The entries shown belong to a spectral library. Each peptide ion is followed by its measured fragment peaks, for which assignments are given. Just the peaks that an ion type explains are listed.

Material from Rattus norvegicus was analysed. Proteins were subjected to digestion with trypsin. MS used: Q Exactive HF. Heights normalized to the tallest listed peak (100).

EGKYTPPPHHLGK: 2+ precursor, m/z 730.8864
- MZ = 110.071 | rel = 13 | annotation = Imm-H
- MZ = 129.102 | rel = 100 | annotation = y1-H2O
- MZ = 186.125 | rel = 14 | annotation = y2-H2O
- MZ = 204.134 | rel = 13 | annotation = y2
- MZ = 297.154 | rel = 15 | annotation = b3-H2O
- MZ = 315.164 | rel = 23 | annotation = b3
- MZ = 460.219 | rel = 20 | annotation = b4-H2O
- MZ = 478.229 | rel = 19 | annotation = b4
- MZ = 561.261 | rel = 13 | annotation = b5-H2O
- MZ = 579.274 | rel = 26 | annotation = b5
- MZ = 688.389 | rel = 13 | annotation = y6
- MZ = 785.440 | rel = 23 | annotation = y7
- MZ = 882.491 | rel = 100 | annotation = y8
Confidence in the match: 99%

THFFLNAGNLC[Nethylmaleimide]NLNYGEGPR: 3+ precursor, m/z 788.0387
- MZ = 175.118 | rel = 14 | annotation = y1
- MZ = 200.139 | rel = 16 | annotation = int. LN-CO
- MZ = 228.133 | rel = 12 | annotation = int. LN
- MZ = 239.113 | rel = 54 | annotation = b2
- MZ = 243.108 | rel = 13 | annotation = int. NAG
- MZ = 272.171 | rel = 14 | annotation = y2
- MZ = 312.164 | rel = 10 | annotation = y3-NH3
- MZ = 329.192 | rel = 56 | annotation = y3
- MZ = 343.106 | rel = 14 | annotation = int. C[Nethylmaleimide]N
- MZ = 386.181 | rel = 37 | annotation = b3
- MZ = 458.233 | rel = 11 | annotation = y4
- MZ = 515.256 | rel = 62 | annotation = y5
- MZ = 533.247 | rel = 25 | annotation = b4
- MZ = 558.282 | rel = 14 | annotation = b10²⁺
- MZ = 646.334 | rel = 27 | annotation = b5
- MZ = 678.318 | rel = 55 | annotation = y6
- MZ = 760.376 | rel = 33 | annotation = b6
- MZ = 775.332 | rel = 16 | annotation = y7-NH3
- MZ = 792.360 | rel = 100 | annotation = y7
- MZ = 831.414 | rel = 22 | annotation = b7
- MZ = 888.431 | rel = 28 | annotation = b8
- MZ = 905.446 | rel = 36 | annotation = y8
- MZ = 985.439 | rel = 17 | annotation = b9-NH3
- MZ = 1002.471 | rel = 60 | annotation = b9
- MZ = 1019.488 | rel = 66 | annotation = y9
- MZ = 1115.562 | rel = 18 | annotation = b10
- MZ = 1230.525 | rel = 21 | annotation = y10-NH3
- MZ = 1247.546 | rel = 71 | annotation = y10
- MZ = 1360.623 | rel = 10 | annotation = y11
Confidence in the match: 99%

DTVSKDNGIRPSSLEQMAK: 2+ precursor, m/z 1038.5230
- MZ = 147.112 | rel = 15 | annotation = y1
- MZ = 216.134 | rel = 15 | annotation = int. SK
- MZ = 217.082 | rel = 31 | annotation = b2
- MZ = 218.150 | rel = 27 | annotation = y2
- MZ = 298.140 | rel = 28 | annotation = b3-H2O
- MZ = 316.151 | rel = 13 | annotation = b3
- MZ = 349.191 | rel = 32 | annotation = y3
- MZ = 460.226 | rel = 14 | annotation = y4-NH3
- MZ = 477.249 | rel = 31 | annotation = y4
- MZ = 628.288 | rel = 13 | annotation = b6-H2O
- MZ = 646.299 | rel = 41 | annotation = b6
- MZ = 715.870 | rel = 21 | annotation = y13²⁺
- MZ = 800.410 | rel = 13 | annotation = b15²⁺
- MZ = 837.430 | rel = 15 | annotation = y15²⁺
- MZ = 864.430 | rel = 49 | annotation = b16²⁺
- MZ = 880.949 | rel = 25 | annotation = y16²⁺
- MZ = 929.952 | rel = 22 | annotation = b17²⁺
- MZ = 956.960 | rel = 18 | annotation = b18-NH3²⁺
- MZ = 965.470 | rel = 24 | annotation = b18²⁺
- MZ = 965.965 | rel = 38 | annotation = b18²⁺ iso1
- MZ = 972.493 | rel = 17 | annotation = y9-H2O
- MZ = 981.005 | rel = 47 | annotation = y18²⁺
- MZ = 990.490 | rel = 28 | annotation = y9
- MZ = 1029.509 | rel = 50 | annotation = parent-H2O²⁺
- MZ = 1030.014 | rel = 100 | annotation = parent-NH3²⁺
- MZ = 1086.553 | rel = 24 | annotation = b10
- MZ = 1146.582 | rel = 18 | annotation = y10
- MZ = 1430.745 | rel = 37 | annotation = y13
- MZ = 1527.741 | rel = 14 | annotation = y14-H2O
- MZ = 1545.763 | rel = 21 | annotation = y14
- MZ = 1599.793 | rel = 32 | annotation = b15
- MZ = 1727.838 | rel = 14 | annotation = b16
Confidence in the match: 99%

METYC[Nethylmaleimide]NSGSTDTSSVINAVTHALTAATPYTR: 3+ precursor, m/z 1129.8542
- MZ = 233.094 | rel = 30 | annotation = a2
- MZ = 261.090 | rel = 70 | annotation = b2
- MZ = 344.127 | rel = 53 | annotation = b3-H2O
- MZ = 362.137 | rel = 75 | annotation = b3
- MZ = 536.282 | rel = 65 | annotation = y4
- MZ = 637.332 | rel = 34 | annotation = y5
- MZ = 708.369 | rel = 34 | annotation = y6
- MZ = 779.402 | rel = 38 | annotation = y7
- MZ = 880.450 | rel = 66 | annotation = y8
- MZ = 943.501 | rel = 20 | annotation = y18²⁺
- MZ = 987.018 | rel = 20 | annotation = y19²⁺
- MZ = 993.535 | rel = 65 | annotation = y9
- MZ = 1037.548 | rel = 34 | annotation = y20²⁺
- MZ = 1064.570 | rel = 72 | annotation = y10
- MZ = 1095.063 | rel = 27 | annotation = y21²⁺
- MZ = 1145.598 | rel = 38 | annotation = y22²⁺
- MZ = 1189.109 | rel = 30 | annotation = y23²⁺
- MZ = 1201.630 | rel = 60 | annotation = y11
- MZ = 1217.616 | rel = 55 | annotation = y24²⁺
- MZ = 1261.132 | rel = 45 | annotation = y25²⁺
- MZ = 1302.677 | rel = 100 | annotation = y12
- MZ = 1309.645 | rel = 28 | annotation = y26-NH3²⁺
- MZ = 1318.151 | rel = 41 | annotation = y26²⁺
- MZ = 1401.750 | rel = 45 | annotation = y13
- MZ = 1432.179 | rel = 39 | annotation = y27²⁺
- MZ = 1472.787 | rel = 27 | annotation = y14
- MZ = 1586.825 | rel = 57 | annotation = y15
- MZ = 1699.907 | rel = 40 | annotation = y16
Confidence in the match: 99%

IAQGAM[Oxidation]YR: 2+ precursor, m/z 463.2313
- MZ = 84.045 | rel = 11 | annotation = Imm-Q-NH3
- MZ = 86.097 | rel = 100 | annotation = Imm-L/I
- MZ = 101.071 | rel = 30 | annotation = Imm-Q
- MZ = 136.075 | rel = 10 | annotation = Imm-Y
- MZ = 157.133 | rel = 33 | annotation = a2
- MZ = 158.091 | rel = 7 | annotation = y1-NH3
- MZ = 175.119 | rel = 16 | annotation = y1
- MZ = 185.128 | rel = 20 | annotation = b2
- MZ = 200.102 | rel = 7 | annotation = int. AQ
- MZ = 338.182 | rel = 10 | annotation = y2
- MZ = 549.277 | rel = 24 | annotation = y5-CH4SO
- MZ = 613.275 | rel = 21 | annotation = y5
- MZ = 677.334 | rel = 17 | annotation = y6-CH4SO
- MZ = 741.327 | rel = 8 | annotation = y6
- MZ = 748.374 | rel = 13 | annotation = y7-CH4SO
- MZ = 812.369 | rel = 5 | annotation = y7
Confidence in the match: 99%